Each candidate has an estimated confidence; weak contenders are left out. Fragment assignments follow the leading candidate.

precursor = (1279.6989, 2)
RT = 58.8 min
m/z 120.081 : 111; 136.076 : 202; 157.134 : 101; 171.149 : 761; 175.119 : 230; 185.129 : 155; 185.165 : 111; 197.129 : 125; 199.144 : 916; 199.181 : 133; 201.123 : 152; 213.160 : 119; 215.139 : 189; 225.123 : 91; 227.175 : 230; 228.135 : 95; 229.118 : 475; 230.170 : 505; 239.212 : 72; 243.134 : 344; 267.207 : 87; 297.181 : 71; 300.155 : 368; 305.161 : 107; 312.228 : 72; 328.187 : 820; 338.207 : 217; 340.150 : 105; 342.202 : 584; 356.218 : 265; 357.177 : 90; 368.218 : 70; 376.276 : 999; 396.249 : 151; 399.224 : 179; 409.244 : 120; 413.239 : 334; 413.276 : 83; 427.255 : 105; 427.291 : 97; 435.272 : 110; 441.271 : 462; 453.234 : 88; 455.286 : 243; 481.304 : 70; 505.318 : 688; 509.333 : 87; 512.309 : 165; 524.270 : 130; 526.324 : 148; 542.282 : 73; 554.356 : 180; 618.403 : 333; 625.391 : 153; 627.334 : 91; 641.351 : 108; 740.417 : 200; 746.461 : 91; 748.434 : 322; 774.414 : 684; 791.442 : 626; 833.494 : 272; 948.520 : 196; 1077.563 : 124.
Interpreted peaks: 171.15 -> a2, 199.14 -> b2, 230.17 -> tag ion, 300.16 -> int LAD, 328.19 -> b3, 338.21 -> int ELL-H2O, 342.20 -> int VEL, 356.22 -> int ELL, 376.28 -> y1, 399.22 -> int ADIV, 413.24 -> int LLAD, 413.28 -> a4, 427.26 -> int ELLA, 441.27 -> b4, 455.29 -> int VELL, 505.32 -> y2, 554.36 -> b5, 618.40 -> y3, 625.39 -> b6, 740.42 -> b7, 746.46 -> y4, 833.49 -> y5, 948.52 -> y6, 1077.56 -> y7
First choice: VVELLADIVQNSSLEDSQIEK(tmt) (secure, 99%)
Modified residues: a TMT 6/10/11-plex tag on K21 | Formula: C108[13C]4H189N26[15N]O40 | Share of listed intensity explained: 58% | Bond coverage: 13 of 20 | Protein match: Cytochrome b-c1 complex subunit 1, mitochondrial (Uqcrc1, Q9CZ13) | Protein positions: 143-163 | Species: Mus musculus | Order not fixed by the main ion series: I8-L14

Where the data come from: Organism: Mus musculus. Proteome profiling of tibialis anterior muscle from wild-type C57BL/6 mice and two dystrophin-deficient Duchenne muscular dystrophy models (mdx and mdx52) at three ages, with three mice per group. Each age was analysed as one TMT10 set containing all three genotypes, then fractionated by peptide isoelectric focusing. Sample details: strain: C57BL/6 background; material: tibialis anterior muscle; health: mixed: healthy and Duchenne muscular dystrophy models; multiplexed genotypes: wild type, mdx, mdx52 (3 mice each); fraction: IEF fraction 09. Protease used: trypsin. Peptides were fragmented with HCD and the spectra were recorded on Q Exactive.